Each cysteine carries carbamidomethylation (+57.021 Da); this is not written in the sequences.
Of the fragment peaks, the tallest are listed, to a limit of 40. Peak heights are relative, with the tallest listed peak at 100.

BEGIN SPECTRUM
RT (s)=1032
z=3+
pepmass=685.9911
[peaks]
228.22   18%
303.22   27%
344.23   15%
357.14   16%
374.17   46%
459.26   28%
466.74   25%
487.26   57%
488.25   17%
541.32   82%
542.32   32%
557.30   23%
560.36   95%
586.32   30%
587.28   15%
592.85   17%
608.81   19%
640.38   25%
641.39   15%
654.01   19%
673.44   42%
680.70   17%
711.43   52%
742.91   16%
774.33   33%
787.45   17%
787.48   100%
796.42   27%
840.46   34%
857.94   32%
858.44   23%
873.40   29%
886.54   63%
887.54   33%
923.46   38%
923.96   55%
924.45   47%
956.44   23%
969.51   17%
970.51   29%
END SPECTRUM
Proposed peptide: PLMDDSDVTLEEAVTHQR
Confidence in the match: confident, 99%
Precursor mass error: -3.1 ppm; Explained intensity: 40%; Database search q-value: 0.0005; Organism: Saccharomyces cerevisiae; Order not shown by the fragments: T9-L10, T15-H16, Q17-R18
Interpreted peaks: 303.22 y2, 466.74 y12^3, 541.32 y4, 542.32 y4 iso1, 608.81 b11^2, 640.38 y5, 654.01 y17^3, 673.44 b12^2, 711.43 y6, 742.91 y13^2, 774.33 b7, 840.46 y7, 857.94 y15^2, 873.40 b8, 923.46 y16^2, 956.44 b9-18, 969.51 y8

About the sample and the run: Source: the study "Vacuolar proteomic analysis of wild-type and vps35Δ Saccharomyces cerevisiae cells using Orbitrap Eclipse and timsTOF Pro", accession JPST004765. Derived from Saccharomyces cerevisiae. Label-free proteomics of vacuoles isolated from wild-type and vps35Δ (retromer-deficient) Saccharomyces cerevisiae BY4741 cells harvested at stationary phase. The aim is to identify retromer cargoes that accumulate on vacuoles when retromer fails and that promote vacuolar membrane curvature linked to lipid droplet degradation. Vacuoles isolated from stationary-phase yeast cells; label-free LC-MS/MS acquired on Orbitrap Eclipse and timsTOF Pro for cross-validation. Recorded for this sample: strain: BY4741; material: isolated vacuoles; genotype: vps35 deletion; time: stationary phase. The peptides result from digestion with trypsin. Fragment tolerance: 0.5 m/z.